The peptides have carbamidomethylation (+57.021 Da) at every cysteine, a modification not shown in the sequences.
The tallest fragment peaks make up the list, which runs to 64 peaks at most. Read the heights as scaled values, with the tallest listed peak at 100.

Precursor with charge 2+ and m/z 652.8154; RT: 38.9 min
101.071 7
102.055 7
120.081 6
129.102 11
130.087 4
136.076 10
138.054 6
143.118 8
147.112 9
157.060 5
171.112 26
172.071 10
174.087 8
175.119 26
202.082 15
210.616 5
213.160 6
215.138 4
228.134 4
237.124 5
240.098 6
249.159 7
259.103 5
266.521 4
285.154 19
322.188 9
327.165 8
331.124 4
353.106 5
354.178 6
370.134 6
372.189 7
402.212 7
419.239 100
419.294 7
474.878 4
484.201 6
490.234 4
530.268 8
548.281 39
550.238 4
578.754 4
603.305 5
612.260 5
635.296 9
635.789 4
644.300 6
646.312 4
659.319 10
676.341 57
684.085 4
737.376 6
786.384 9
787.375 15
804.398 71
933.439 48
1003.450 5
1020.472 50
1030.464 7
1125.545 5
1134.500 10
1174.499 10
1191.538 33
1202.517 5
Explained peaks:
  175.119 y1
  322.188 y2
  419.239 y3
  548.281 y4
  676.341 y5
  804.398 y6
  933.439 y7
  1020.472 y8
  1191.538 y10
  171.112 b2
  285.154 b3
  372.189 b4
  402.212 y3-NH3
  530.268 y4-H2O
  659.319 y5-NH3
  786.384 y6-H2O
  787.375 y6-NH3
  1003.450 y8-NH3
  1174.499 y10-NH3
  354.178 b4-H2O
  484.201 b5-NH3
  612.260 b6-NH3
  143.118 a2
  644.300 precursor-NH3 2+
  172.071 internal GN
  174.087 internal NS-CO
  202.082 internal NS
  259.103 internal GNS
  331.124 internal NSE
  101.071 immonium Q
  102.055 immonium E
  120.081 immonium F
Candidate sequences:
#1 LGNSEQQEPFR	99%
Share of listed intensity explained: 77%
Cleavages seen: 10 of 10
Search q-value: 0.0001

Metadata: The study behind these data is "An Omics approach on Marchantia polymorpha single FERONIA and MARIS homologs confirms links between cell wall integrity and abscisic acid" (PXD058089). Organism of origin: Marchantia polymorpha. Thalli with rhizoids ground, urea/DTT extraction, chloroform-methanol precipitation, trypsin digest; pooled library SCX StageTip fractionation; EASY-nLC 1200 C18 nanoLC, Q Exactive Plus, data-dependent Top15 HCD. Experimental condition: run type: fraction series; material: thallus with rhizoids; pooled conditions: Tak-1, Tak-2, Mpfer-1, Mpmri-1; extract: strong cation exchange fractionation; fraction: SCX fraction 6. The proteins underwent trypsin digestion. Tandem mass spectra were obtained on Q Exactive Plus by means of HCD fragmentation.